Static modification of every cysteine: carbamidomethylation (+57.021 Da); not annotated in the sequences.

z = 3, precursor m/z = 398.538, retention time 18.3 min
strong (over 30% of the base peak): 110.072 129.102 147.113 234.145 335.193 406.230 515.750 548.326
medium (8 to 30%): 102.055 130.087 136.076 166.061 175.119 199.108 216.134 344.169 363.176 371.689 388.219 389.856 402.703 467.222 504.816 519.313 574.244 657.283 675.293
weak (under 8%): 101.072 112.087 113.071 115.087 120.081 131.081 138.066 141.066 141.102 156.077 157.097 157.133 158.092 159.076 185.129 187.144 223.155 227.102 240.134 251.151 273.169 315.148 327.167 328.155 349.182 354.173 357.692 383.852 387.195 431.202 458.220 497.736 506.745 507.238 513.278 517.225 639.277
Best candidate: KEGSDGTLATSK
Confidence: 99%
Molecular formula: C48H84N14O21; Protein: Signal recognition particle receptor subunit alpha (Srpra, Q9DBG7); Species: Mus musculus
Labelled peaks:
ion	m/z
y1	147.113
y2	234.145
y3	335.193
y4	406.230
y5	519.313
b5	517.225
b6	574.244
b7	675.293
y1-H2O	129.102
y1-NH3	130.087
y2-H2O	216.134
y4-H2O	388.219
b2-H2O	240.134
b7-H2O	657.283
imm. E	102.055

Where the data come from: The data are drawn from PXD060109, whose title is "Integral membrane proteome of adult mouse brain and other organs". organism=Mus musculus. Recorded for this sample: genotype: wild type; material: kidney; extract: integral membrane fraction (carbonate-extracted); time: adult. Proteolytic enzyme: trypsin.